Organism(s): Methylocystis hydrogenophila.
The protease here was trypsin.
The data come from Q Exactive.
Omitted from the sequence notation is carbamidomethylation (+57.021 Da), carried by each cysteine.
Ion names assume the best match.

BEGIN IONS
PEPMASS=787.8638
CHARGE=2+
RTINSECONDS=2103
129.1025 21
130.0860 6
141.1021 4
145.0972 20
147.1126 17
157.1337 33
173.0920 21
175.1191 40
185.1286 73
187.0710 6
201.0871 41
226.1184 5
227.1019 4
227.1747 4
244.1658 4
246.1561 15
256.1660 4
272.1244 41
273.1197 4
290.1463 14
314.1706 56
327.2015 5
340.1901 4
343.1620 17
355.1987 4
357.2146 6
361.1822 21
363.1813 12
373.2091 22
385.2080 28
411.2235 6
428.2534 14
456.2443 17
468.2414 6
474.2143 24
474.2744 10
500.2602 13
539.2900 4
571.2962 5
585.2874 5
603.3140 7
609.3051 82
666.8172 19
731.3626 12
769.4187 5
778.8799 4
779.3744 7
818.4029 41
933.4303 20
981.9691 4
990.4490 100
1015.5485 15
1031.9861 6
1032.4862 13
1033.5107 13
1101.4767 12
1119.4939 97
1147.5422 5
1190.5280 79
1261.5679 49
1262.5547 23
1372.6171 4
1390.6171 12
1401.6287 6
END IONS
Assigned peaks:
mz,ion
175.1191,y1 +R
290.1463,y2 +D
361.1822,y3 +A
474.2744,y4 +L
603.3140,y5 +E
731.3626,y6 +Q
818.4029,y7 +S
933.4303,y8 +D
990.4490,y9 +G
1119.4939,y10 +E
1190.5280,y11 +A
1261.5679,y12 +A
1390.6171,y13 +E
185.1286,b2 +LA
314.1706,b3 +E
385.2080,b4 +A
456.2443,b5 +A
585.2874,b6 +E
1101.4767,b11
273.1197,y2-17
1372.6171,y13-18
157.1337,a2
357.2146,a4
428.2534,a5
173.0920,internal-AE-28
187.0710,internal-EG
201.0871,internal-AE
272.1244,internal-AEA
343.1620,internal-AEAA
Proposed peptide: LAEAAEGDSQELADR
Posterior probability: 0.99
Not ruled out: none
Molecular formula: C63H103N19O28 | Calculated monoisotopic mass: 1573.7220 Da | Mass error: -5.7 ppm | Matched intensity: 68% | Observed mass: 1573.713 Da | Residues whose order the peaks leave open: L1-A2